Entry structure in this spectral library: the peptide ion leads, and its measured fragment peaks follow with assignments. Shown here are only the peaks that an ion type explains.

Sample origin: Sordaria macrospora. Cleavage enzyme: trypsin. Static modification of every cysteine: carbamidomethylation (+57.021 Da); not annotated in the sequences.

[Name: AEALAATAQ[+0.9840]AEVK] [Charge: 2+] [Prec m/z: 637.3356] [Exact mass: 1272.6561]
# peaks
115.087:37.1 = internal AA-28
129.102:80.2 = y1-18
130.086:39.3 = y1-17
143.081:68.8 = internal AA
147.113:100.0 = y1
201.087:6.9 = b2
228.170:18.3 = y2-18
246.181:73.3 = y2
272.123:47.1 = b3
330.129:13.3 = internal Q[+0.9840]AE
357.214:8.1 = y3-18
375.225:13.5 = y3
401.166:83.1 = internal AQ[+0.9840]AE
492.768:10.3 = y10-18^2+
528.293:6.1 = y11-18^2+
557.290:13.5 = y5-18
575.303:33.7 = y5
601.816:37.1 = y12^2+
610.316:9.1 = b7-18
646.342:84.0 = y6
699.366:13.3 = b8
1002.545:50.9 = y10
1028.492:40.8 = b11
1127.554:10.2 = b12
Confidence: good, 95%

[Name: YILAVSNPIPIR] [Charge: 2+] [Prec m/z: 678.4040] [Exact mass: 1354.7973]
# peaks
136.076:77.4 = imm Y
157.134:5.6 = internal LA-28
171.113:3.6 = internal AV
175.119:12.6 = y1
185.129:14.1 = internal LA
199.181:6.3 = internal IL-28
227.175:5.7 = internal IL
249.160:100.0 = a2
277.154:64.0 = b2
284.198:7.9 = internal LAV
298.211:7.4 = internal ILA
368.229:8.1 = y3-17
385.256:32.5 = y3
390.239:29.4 = b3
433.279:4.0 = a4
461.274:16.9 = b4
595.395:60.8 = y5
709.438:18.1 = y6
796.466:80.9 = y7
895.538:47.7 = y8
966.573:26.4 = y9
1079.657:26.2 = y10
Confidence: firm, 99%

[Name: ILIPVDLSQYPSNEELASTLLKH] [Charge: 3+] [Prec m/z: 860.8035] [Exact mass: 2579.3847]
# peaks
197.127:6.6 = internal PV
199.181:50.8 = a2
216.099:5.0 = internal SQ
227.175:90.9 = b2
229.118:2.9 = internal DL
242.185:3.8 = internal LK
284.172:6.3 = y2
299.135:1.7 = internal PSN
312.155:27.8 = internal PVD
324.229:1.7 = internal LIP
340.260:4.3 = b3
397.251:12.0 = y3
425.239:13.9 = internal IPVD
428.179:4.4 = internal PSNE
510.338:3.0 = y4
512.271:6.0 = internal PVDLS
557.224:4.8 = internal PSNEE
611.387:2.9 = y5
640.328:14.7 = internal PVDLSQ
698.418:11.4 = y6
769.458:16.1 = y7
882.552:6.7 = y8
1011.585:6.0 = y9
1121.056:4.7 = y20^2+
1140.615:3.6 = y10
1254.668:2.9 = y11
1421.710:6.8 = y13-17
1438.746:100.0 = y13
1601.804:24.0 = y14
1712.825:3.1 = y15-17
1816.905:3.0 = y16
1817.908:5.3 = y16 13C
2223.113:6.5 = y20-18
Confidence: firm, 99%

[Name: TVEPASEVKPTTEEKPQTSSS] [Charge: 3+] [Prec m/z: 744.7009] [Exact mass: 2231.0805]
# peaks
169.097:5.6 = internal PA
173.128:100.0 = a2
175.071:3.5 = y2-18
193.081:4.7 = y2
199.071:3.6 = internal SE-18
201.123:57.8 = b2
217.082:1.7 = internal SE
226.118:6.1 = internal PQ
228.170:4.1 = internal VK
256.129:2.2 = internal PAS
316.149:2.3 = internal SEV
327.164:4.6 = internal PQT
330.165:11.8 = b3
385.171:11.4 = internal EPAS
387.186:1.7 = internal EEK
414.195:1.7 = internal PQTS
484.239:13.8 = internal EEKP
558.238:1.8 = internal PTTEE
567.274:2.1 = b6-18
585.286:1.7 = b6
588.253:2.4 = y6-18
606.272:23.2 = y6
612.331:8.1 = internal PASEVK
686.331:11.8 = internal PTTEEK
734.365:8.3 = y7
863.406:6.7 = y8
867.912:5.3 = y16^2+
903.435:5.2 = y17^2+
942.957:2.2 = y18-18^2+
951.970:26.2 = y18^2+
992.445:4.4 = y9
1007.472:4.8 = y19-18^2+
1016.483:5.9 = y19^2+
1194.532:2.4 = y11
1273.584:6.0 = y12-18
1274.567:1.6 = y12-17
1291.601:53.7 = y12
1419.690:13.0 = y13
1518.749:2.9 = y14
Confidence: firm, 99%